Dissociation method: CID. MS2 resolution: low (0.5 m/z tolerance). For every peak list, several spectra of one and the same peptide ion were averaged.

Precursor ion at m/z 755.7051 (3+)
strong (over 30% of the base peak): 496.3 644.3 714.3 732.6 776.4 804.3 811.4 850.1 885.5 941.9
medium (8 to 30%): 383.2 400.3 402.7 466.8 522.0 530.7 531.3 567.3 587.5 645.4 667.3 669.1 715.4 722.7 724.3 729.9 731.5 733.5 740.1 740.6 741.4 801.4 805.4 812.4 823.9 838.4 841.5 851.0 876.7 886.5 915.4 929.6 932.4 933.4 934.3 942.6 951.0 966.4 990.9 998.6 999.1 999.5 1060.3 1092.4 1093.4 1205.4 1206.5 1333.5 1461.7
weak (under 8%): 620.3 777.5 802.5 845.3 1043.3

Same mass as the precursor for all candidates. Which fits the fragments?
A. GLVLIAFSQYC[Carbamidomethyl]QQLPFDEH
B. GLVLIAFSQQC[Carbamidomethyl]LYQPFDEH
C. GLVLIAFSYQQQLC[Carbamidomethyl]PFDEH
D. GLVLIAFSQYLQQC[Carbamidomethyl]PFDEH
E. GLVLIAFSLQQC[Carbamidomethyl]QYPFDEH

Option D, GLVLIAFSQYLQQC[Carbamidomethyl]PFDEH. b and y ions matched: 17 for A, 15 for B, 18 for C, 26 for D and 13 for E.

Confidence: very strong
Ions assigned:
y(3)	400.3
y(5)	644.3
y(6)	804.3
y(6)(2+)	402.7
y(7)	932.4
y(7)(2+)	466.8
y(8)	1060.3
y(8)(2+)	530.7
y(9)(2+)	587.5
y(10)(2+)	669.1
y(11)(2+)	732.6
y(12)(2+)	776.4
y(13)(2+)	850.1
y(14)(2+)	885.5
y(15)(2+)	941.9
y(16)(2+)	998.6
b(4)	383.2
b(5)	496.3
b(6)	567.3
b(7)	714.3
b(8)	801.4
b(9)	929.6
b(10)	1092.4
b(12)	1333.5
b(12)(2+)	667.3
b(13)	1461.7
b(13)(2+)	731.5
b(14)(2+)	811.4
b(17)(2+)	990.9
y(8)-17	1043.3
y(5) isotope	645.4
b(7) isotope	715.4
y(6) isotope	805.4
b(10) isotope	1093.4